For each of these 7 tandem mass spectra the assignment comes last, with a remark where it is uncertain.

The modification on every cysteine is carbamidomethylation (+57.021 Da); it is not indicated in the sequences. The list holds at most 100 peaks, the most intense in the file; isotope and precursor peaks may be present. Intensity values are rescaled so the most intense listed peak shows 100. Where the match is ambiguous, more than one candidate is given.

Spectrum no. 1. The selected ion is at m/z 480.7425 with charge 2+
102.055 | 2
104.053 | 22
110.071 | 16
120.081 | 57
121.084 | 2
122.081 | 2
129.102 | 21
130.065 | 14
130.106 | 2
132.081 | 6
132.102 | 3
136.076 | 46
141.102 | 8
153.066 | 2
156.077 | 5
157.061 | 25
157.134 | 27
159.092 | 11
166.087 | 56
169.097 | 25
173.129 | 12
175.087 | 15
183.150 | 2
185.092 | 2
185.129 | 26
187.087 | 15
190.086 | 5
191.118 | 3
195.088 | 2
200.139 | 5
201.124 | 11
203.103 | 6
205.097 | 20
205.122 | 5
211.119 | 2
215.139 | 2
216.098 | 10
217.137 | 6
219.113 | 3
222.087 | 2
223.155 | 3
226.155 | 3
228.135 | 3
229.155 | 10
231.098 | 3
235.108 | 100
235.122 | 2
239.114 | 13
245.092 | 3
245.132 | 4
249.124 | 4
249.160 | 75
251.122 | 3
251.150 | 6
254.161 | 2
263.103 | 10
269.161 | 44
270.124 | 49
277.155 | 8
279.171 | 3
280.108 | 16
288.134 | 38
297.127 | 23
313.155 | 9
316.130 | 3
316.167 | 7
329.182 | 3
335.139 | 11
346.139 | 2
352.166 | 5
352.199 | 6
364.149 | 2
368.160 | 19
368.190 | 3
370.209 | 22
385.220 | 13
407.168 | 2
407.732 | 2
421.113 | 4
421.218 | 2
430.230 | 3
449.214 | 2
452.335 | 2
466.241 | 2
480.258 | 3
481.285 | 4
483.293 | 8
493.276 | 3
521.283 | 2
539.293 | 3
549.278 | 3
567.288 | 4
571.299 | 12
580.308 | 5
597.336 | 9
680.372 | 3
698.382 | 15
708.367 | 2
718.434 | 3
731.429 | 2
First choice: DFTNITHL
Est. probability: 95%
PTMs: none; Error: -0.8 ppm; Protein match: Rab GDP dissociation inhibitor (gdi-1, Q2V4S2); Organism: Caenorhabditis elegans; Order not fixed by the main ion series: D1-F2
Fragment matches: 110.07 -> immonium H | 120.08 -> immonium F | 121.08 -> immonium F M+1 | 132.10 -> y1 | 235.11 -> a2 | 245.09 -> b2-H2O | 251.15 -> y2-H2O | 263.10 -> b2 | 269.16 -> y2 | 329.18 -> int(TNI) | 346.14 -> b3-H2O | 352.20 -> y3-H2O | 364.15 -> b3 | 370.21 -> y3 | 430.23 -> int(TNIT) | 466.24 -> int(NITH) | 483.29 -> y4 | 580.31 -> y5-NH3 | 597.34 -> y5 | 680.37 -> y6-H2O | 698.38 -> y6

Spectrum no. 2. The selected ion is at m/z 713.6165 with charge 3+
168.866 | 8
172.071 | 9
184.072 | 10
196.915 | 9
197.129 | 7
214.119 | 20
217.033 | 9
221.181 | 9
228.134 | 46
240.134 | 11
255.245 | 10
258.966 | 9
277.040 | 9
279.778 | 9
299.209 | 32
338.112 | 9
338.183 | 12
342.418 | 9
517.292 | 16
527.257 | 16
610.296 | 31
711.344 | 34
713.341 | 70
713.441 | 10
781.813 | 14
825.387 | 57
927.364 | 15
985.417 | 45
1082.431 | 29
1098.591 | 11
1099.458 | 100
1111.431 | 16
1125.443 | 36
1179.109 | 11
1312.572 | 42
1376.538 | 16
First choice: none found

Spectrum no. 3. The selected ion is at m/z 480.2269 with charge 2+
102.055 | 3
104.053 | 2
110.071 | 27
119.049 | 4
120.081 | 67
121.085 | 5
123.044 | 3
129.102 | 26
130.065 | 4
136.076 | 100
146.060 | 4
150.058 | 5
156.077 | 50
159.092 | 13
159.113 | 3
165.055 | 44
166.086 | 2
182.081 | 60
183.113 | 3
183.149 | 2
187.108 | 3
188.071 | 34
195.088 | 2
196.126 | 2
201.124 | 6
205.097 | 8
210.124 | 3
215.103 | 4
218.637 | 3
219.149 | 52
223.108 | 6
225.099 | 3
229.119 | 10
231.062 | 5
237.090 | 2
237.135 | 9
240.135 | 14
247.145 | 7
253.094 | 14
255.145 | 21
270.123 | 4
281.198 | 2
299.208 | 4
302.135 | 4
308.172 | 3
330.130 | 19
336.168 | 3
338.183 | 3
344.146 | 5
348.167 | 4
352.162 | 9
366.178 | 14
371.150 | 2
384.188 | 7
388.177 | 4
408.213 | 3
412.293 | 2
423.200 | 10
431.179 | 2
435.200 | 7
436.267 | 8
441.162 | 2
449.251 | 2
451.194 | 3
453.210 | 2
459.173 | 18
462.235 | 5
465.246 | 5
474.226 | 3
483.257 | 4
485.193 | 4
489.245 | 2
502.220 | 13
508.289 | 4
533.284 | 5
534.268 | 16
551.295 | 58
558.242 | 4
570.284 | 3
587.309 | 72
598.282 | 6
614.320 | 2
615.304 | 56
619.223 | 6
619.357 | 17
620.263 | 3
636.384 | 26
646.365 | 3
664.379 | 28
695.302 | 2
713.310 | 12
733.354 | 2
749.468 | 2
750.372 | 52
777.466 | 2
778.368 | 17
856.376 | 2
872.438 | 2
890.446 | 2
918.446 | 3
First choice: no reliable match

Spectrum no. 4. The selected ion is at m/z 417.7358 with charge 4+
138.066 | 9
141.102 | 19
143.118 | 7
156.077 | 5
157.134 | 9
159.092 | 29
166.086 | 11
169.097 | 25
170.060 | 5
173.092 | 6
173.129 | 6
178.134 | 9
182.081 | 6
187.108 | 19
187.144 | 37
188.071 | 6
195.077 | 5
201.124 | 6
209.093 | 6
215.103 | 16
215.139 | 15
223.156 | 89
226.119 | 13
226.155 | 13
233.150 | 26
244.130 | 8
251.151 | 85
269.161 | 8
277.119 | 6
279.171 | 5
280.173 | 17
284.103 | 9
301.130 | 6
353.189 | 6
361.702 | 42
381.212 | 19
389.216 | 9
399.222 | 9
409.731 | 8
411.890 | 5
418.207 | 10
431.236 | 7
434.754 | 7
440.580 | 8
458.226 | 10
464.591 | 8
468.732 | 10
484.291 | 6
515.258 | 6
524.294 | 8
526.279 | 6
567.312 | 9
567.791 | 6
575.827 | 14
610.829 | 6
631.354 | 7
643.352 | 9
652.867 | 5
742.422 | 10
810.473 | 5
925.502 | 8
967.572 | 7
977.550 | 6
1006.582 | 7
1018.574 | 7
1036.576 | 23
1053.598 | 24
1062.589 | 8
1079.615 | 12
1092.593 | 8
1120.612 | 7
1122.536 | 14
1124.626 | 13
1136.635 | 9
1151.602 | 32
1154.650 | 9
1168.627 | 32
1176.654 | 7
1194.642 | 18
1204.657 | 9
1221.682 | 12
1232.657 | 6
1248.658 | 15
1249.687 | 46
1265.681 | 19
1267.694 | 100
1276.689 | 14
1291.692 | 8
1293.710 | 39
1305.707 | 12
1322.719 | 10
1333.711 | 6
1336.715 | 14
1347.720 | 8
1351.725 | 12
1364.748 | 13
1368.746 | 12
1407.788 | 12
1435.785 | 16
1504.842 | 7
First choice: VDKDRKPKWNPATL
Est. probability: 95%
PTMs: none; Error: -0.8 ppm; Protein match: 3-hydroxyisobutyryl-CoA hydrolase, mitochondrial (hach-1, Q19278); Organism: Caenorhabditis elegans; Order not fixed by the main ion series: V1-D2, K3-D4, R5-K6, P7-K8, W9-N10, T13-L14
Fragment matches: 159.09 -> immonium W | 187.11 -> a2 | 215.10 -> b2 | 215.14 -> y2-H2O | 233.15 -> y2 | 458.23 -> b4 | 484.29 -> b8 2+ | 515.26 -> int(DKDR) | 526.28 -> int(PKWN) | 742.42 -> b6 | 967.57 -> b8 | 1136.64 -> b9-NH3 | 1249.69 -> b10-H2O | 1267.69 -> b10 | 1347.72 -> b11-NH3 | 1364.75 -> b11 | 1407.79 -> a12 | 1435.79 -> b12

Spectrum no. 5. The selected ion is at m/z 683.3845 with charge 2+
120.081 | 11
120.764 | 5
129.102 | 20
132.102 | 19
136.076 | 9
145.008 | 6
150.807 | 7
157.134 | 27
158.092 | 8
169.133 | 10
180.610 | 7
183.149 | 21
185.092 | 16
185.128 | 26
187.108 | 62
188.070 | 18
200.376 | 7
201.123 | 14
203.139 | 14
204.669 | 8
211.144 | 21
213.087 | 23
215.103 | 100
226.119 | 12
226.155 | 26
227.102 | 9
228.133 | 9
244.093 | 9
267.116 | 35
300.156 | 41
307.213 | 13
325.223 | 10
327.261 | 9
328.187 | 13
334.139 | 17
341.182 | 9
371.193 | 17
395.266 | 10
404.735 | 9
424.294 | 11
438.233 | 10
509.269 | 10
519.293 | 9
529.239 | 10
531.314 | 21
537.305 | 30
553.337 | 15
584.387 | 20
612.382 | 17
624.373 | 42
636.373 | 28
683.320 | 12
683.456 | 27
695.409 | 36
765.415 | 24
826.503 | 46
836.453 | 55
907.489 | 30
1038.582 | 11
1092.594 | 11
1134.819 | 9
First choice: DVIPDPKVVEAAL
Est. probability: 95%
PTMs: none; Error: -0.5 ppm; Protein match: Cytochrome c oxidase subunit 5A, mitochondrial (cox-5A, P55954); Organism: Caenorhabditis elegans; Order not fixed by the main ion series: D1-V2, P4-D5, P6-K7, V8-E10
Fragment matches: 132.10 -> y1 | 185.13 -> y2-H2O | 187.11 -> a2 | 203.14 -> y2 | 215.10 -> b2 | 300.16 -> int(VEA) | 325.22 -> int(PKV) | 328.19 -> b3 | 341.18 -> int(DPK) | 371.19 -> int(VEAA) | 424.29 -> int(PKVV) | 438.23 -> int(PDPK) | 537.31 -> int(PDPKV) | 553.34 -> int(PKVVE) | 624.37 -> int(PKVVEA) | 636.37 -> int(PDPKVV) | 765.42 -> b7 | 826.50 -> y8 | 1038.58 -> y10 | 1092.59 -> b10

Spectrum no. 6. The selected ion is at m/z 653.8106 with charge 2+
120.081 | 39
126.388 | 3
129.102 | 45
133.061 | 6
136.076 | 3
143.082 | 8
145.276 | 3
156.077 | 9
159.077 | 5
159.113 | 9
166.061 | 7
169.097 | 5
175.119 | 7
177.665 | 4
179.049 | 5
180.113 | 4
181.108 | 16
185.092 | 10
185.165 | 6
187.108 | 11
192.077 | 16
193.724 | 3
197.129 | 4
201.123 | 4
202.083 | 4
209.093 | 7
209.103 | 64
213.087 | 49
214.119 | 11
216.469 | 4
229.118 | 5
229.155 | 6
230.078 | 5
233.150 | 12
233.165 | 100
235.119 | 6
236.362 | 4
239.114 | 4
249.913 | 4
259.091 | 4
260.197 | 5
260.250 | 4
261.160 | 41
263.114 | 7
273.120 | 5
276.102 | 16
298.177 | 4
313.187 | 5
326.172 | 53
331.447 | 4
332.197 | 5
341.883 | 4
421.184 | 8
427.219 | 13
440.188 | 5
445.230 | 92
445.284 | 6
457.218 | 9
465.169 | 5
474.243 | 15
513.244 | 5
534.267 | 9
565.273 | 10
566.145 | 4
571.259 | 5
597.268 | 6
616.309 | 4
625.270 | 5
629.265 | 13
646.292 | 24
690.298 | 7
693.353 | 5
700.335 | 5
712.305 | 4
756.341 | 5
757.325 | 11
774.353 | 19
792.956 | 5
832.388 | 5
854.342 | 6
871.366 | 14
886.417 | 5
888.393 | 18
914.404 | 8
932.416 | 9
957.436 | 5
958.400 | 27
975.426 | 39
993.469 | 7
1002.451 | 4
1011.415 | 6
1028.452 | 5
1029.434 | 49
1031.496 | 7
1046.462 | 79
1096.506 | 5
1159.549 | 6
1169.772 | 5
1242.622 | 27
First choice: no reliable match

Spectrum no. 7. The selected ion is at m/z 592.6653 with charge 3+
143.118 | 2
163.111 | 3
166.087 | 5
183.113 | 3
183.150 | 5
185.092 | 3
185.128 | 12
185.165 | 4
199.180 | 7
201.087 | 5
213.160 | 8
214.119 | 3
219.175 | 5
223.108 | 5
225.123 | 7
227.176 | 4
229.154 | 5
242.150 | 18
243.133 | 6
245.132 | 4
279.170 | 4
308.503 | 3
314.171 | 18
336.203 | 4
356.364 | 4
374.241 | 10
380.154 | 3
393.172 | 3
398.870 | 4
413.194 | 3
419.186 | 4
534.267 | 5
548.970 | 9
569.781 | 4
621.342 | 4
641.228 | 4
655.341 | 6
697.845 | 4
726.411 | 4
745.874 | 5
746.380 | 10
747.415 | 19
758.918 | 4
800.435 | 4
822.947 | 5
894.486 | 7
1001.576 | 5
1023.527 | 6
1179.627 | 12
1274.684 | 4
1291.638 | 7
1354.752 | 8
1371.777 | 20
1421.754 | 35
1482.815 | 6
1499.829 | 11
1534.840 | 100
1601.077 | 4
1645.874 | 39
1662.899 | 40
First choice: IQIIEREFPVRVNY
Est. probability: 95%
PTMs: none; Error: +0.6 ppm; Protein match: Probable methylenetetrahydrofolate reductase (NADPH) (mthf-1, Q17693); Organism: Caenorhabditis elegans; Order not fixed by the main ion series: I4-E5, P9-Y14
Fragment matches: 199.18 -> int(II-CO) | 214.12 -> int(VN) | 225.12 -> b2-NH3 | 227.18 -> int(II) | 242.15 -> b2 | 243.13 -> int(IE) | 534.27 -> y4-NH3 | 747.42 -> y6 | 758.92 -> y12-H2O 2+ | 822.95 -> y13-H2O 2+ | 894.49 -> y7 | 1023.53 -> y8 | 1179.63 -> y9 | 1291.64 -> y10-NH3 | 1421.75 -> y11 | 1534.84 -> y12 | 1645.87 -> y13-NH3 | 1662.90 -> y13

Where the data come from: The sample analysed here came from Caenorhabditis elegans. Cleavage enzyme: chymotrypsin.